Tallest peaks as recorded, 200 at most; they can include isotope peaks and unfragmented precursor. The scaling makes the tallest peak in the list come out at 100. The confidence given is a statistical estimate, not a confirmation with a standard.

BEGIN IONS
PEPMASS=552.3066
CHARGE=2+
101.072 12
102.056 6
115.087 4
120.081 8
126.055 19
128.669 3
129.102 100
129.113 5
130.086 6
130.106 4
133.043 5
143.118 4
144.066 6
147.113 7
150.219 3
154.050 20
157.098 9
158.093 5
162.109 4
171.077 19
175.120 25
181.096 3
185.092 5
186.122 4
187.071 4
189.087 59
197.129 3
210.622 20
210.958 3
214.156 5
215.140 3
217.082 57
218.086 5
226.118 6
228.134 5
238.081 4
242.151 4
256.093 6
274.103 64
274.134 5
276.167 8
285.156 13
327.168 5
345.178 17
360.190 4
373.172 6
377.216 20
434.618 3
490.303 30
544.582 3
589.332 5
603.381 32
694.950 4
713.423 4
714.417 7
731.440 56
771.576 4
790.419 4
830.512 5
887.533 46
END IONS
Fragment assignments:
| m/z | ion |
|---|---|
| 101.072 | immonium Q |
| 102.056 | immonium E |
| 129.102 | int GV-CO |
| 129.113 | immonium R |
| 130.106 | int GV-CO M+1 |
| 157.098 | int GV |
| 158.093 | y1-NH3 |
| 175.120 | y1 |
| 187.071 | int EG |
| 189.087 | a2 |
| 197.129 | int IT-H2O |
| 214.156 | int QI-CO |
| 215.140 | int IT |
| 217.082 | b2 |
| 218.086 | b2 M+1 |
| 228.134 | int VQ |
| 242.151 | int QI |
| 256.093 | b3-H2O |
| 274.103 | b3 |
| 276.167 | y2 |
| 285.156 | int GVQ |
| 345.178 | a4 |
| 360.190 | y3-NH3 |
| 373.172 | b4 |
| 377.216 | y3 |
| 490.303 | y4 |
| 603.381 | y5 |
| 713.423 | y6-H2O |
| 714.417 | y6-NH3 |
| 731.440 | y6 |
| 830.512 | y7 |
| 887.533 | y8 |
Interpretation: SEGVQIITTR
Probability correct: 0.99
Mods: none
Formula: C46H82N14O17
Bonds covered: 8 of 9
From protein: Uncharacterized protein (E6A55_05005, A0AAE5ZBI9)
Position in protein: 6-15
Measured neutral mass: 1102.599 Da

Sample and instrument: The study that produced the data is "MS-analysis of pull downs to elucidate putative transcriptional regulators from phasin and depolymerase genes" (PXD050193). The biological material was derived from Cupriavidus necator H16. Experimental condition: strain: Re2058/pCB113 (derived from H16); material: promoter pull-down eluate from crude protein extract; medium: mineral salts medium with canola oil and urea; treatment: promoter DNA pull-down. Digested with trypsin. Instrument of acquisition: Q Exactive HF. Multiply charged fragments may be listed at their singly charged m/z, since the data were charge-deconvoluted.